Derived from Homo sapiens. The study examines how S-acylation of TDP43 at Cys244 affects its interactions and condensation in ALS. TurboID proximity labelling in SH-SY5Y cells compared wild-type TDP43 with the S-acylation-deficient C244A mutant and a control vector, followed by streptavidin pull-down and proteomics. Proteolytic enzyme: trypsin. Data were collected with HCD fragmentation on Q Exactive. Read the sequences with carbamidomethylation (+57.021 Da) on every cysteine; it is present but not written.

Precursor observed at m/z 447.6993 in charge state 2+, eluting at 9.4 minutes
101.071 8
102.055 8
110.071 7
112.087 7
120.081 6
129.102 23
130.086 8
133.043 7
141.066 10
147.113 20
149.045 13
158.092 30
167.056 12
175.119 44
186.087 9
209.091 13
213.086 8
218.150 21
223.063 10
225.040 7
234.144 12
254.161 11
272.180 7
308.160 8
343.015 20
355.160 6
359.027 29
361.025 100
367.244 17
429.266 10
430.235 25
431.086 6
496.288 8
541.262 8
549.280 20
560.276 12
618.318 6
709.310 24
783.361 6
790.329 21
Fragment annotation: 175.12 = y1 +R, 549.28 = y4 +CTL, 709.31 = y5 +C, 355.16 = y5++, 186.09 = b2 +NA, 158.09 = a2, 112.09 = immonium R-NH3, 133.04 = immonium C(cam)
Putative peptide: NACCTLR (0.90)
Mods: only the fixed ones | Formula: C33H59N13O12S2 | Theoretical neutral mass: 893.3848 Da | Share of listed intensity explained: 23% | Backbone bonds with an ion: 3 of 6 | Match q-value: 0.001 | Observed mass: 893.384 Da | Order not shown by the fragments: N1-A2, C4-L6